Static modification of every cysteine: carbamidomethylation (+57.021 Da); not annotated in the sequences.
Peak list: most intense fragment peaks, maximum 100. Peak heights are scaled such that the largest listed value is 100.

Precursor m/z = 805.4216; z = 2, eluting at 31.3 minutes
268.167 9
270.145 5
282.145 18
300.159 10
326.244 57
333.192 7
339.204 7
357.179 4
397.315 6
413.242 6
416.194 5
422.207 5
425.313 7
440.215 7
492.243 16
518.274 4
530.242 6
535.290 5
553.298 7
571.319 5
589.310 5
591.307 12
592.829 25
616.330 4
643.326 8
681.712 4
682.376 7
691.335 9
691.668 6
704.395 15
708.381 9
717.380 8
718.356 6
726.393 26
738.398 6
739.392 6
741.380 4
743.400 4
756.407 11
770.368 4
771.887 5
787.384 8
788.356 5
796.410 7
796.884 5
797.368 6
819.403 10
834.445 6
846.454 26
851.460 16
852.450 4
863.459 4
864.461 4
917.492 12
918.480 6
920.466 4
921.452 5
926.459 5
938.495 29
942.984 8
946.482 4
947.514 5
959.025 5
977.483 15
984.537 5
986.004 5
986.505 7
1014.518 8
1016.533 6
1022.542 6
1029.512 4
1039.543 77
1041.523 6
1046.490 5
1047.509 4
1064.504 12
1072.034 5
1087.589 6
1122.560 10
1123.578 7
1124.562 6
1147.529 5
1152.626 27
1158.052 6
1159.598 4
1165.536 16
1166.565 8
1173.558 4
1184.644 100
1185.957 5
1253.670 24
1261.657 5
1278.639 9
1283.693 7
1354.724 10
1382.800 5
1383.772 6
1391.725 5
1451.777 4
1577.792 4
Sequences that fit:
  ASPTTITSFLVSETR (confident)
Modifications: none | Theoretical neutral mass: 1608.8359 Da | Share of listed intensity explained: 32% | Bond coverage: 10 of 14 | Protein's organism: Myxococcus xanthus | Order not shown by the fragments: A1-S2, S12-R15
Fragment matches: 492.24: y4, 591.31: y5, 704.40: y6, 851.46: y7, 938.50: y8, 1039.54: y9, 1152.63: y10, 1253.67: y11, 1354.72: y12, 1451.78: y13, 726.39: y13^2, 357.18: b4, 834.45: y7-NH3, 717.38: y13-H2O^2, 440.22: b5-H2O, 553.30: b6-H2O, 741.38: b8-H2O, 282.15: int(PTT-H2O), 300.16: int(PTT), 413.24: int(PTTI)

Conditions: The sample analysed here came from Myxococcus xanthus. The study asks how the diguanylate cyclase DmxA is recruited to the cell division site in Myxococcus xanthus and how its cytokinesis-timed c-di-GMP burst yields phenotypically similar daughter cells. Proximity labelling with miniTurbo-tagged baits (DmxA, FtsK) versus an sfGFP-miniTurbo control was used in cephalexin-treated cells to find divisome partners. Conditions of this sample: material: cells; treatment: biotin 100 µM and cephalexin 35 µg/ml; time: 4 h; medium: 1% CTT liquid medium; extract: streptavidin enrichment of biotinylated proteins, on-bead tryptic digest. The enzyme used for digestion was trypsin. Run on Orbitrap Exploris 480, fragmented with HCD.